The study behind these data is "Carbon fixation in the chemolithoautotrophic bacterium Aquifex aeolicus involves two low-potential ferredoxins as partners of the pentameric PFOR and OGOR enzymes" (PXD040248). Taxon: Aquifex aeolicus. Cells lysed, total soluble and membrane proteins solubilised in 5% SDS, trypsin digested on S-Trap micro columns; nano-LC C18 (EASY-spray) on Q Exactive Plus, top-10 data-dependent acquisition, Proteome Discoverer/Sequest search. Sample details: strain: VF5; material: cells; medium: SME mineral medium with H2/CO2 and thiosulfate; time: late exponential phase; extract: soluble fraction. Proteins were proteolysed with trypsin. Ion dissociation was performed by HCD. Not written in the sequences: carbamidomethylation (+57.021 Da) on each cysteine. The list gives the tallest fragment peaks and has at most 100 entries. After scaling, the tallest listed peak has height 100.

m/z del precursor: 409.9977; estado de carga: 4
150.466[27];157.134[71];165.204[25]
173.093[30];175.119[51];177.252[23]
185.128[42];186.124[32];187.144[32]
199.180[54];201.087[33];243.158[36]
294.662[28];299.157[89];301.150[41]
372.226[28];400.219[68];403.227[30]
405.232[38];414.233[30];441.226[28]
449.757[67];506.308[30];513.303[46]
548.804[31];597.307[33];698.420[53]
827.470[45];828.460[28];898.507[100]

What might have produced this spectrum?
GKDVILLAEYFLKK, 99%

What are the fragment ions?
internal-LA-CO = 157.13, internal-AE-CO = 173.09, internal-LA = 185.13, b2 = 186.12, internal-AE = 201.09, b3 = 301.15, a4 = 372.23, b4 = 400.22, y6-H2O²⁺ = 405.23, y6²⁺ = 414.23, y7²⁺ = 449.76, b5 = 513.30, y5 = 698.42, y6 = 827.47, y7 = 898.51

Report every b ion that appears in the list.
b2, b3, b4 and b5.